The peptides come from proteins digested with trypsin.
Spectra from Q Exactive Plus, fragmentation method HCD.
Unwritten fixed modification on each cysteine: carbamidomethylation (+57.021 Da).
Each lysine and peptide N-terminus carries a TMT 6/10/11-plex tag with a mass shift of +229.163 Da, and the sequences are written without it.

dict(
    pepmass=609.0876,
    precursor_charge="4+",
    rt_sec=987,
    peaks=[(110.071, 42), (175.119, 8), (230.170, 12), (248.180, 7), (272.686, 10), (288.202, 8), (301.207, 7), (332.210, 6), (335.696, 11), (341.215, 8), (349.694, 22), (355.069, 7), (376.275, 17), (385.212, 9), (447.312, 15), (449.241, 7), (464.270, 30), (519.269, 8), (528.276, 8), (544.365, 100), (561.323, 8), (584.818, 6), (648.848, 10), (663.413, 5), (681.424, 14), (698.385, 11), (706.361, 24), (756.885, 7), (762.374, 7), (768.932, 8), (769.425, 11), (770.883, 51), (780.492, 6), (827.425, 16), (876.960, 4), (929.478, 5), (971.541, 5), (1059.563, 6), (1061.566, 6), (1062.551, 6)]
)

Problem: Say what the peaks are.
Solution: 376.275: y(1), 447.312: y(2), 544.365: y(3), 272.686: y(3)(2+), 681.424: y(4), 341.215: y(4)(2+), 780.492: y(5), 768.932: y(12)(2+), 301.207: b(1), 464.270: b(2), 561.323: b(3), 698.385: b(4), 349.694: b(4)(2+), 769.425: b(5), 385.212: b(5)(2+), 449.241: b(6)(2+), 528.276: b(8)(2+), 584.818: b(9)(2+), 648.848: b(10)(2+), 706.361: b(11)(2+), 770.883: b(12)(2+), 827.425: b(13)(2+), 876.960: b(14)(2+), 663.413: y(4)-H2O, 519.269: b(8)-H2O(2+), 762.374: b(12)-NH3(2+), 110.071: immonium H, 230.170: cleaved tag

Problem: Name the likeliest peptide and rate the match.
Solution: AYPHAQGTLQDEIVHPAK
Probability: 99%